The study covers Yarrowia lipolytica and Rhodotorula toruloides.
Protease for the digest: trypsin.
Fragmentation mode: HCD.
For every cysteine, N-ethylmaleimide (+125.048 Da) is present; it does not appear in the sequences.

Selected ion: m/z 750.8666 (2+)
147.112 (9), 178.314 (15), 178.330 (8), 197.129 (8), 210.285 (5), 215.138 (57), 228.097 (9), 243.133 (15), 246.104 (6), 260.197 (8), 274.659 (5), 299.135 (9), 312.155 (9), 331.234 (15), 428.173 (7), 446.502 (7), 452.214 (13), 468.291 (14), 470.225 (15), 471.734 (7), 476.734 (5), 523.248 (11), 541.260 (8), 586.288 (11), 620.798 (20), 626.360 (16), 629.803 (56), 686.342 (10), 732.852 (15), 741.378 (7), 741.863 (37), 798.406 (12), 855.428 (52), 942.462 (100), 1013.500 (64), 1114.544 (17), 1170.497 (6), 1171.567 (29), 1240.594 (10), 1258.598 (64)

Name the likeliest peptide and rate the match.
EISGTASGGDSAHALK 0.99

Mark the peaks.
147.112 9 y1
178.314 15 n/a
178.330 8 n/a
197.129 8 n/a
210.285 5 n/a
215.138 57 a2
228.097 9 n/a
243.133 15 b2
246.104 6 n/a
260.197 8 y2
274.659 5 n/a
299.135 9 n/a
312.155 9 b3-H2O
331.234 15 y3
428.173 7 n/a
446.502 7 n/a
452.214 13 n/a
468.291 14 y4
470.225 15 b5-H2O
471.734 7 y10++
476.734 5 n/a
523.248 11 n/a
541.260 8 b6-H2O
586.288 11 y13++
620.798 20 y14-H2O++
626.360 16 y6
629.803 56 y14++
686.342 10 y15++
732.852 15 n/a
741.378 7 n/a
741.863 37 p-H2O++
798.406 12 y8
855.428 52 y9
942.462 100 y10
1013.500 64 y11
1114.544 17 y12
1170.497 6 b13
1171.567 29 y13
1240.594 10 y14-H2O
1258.598 64 y14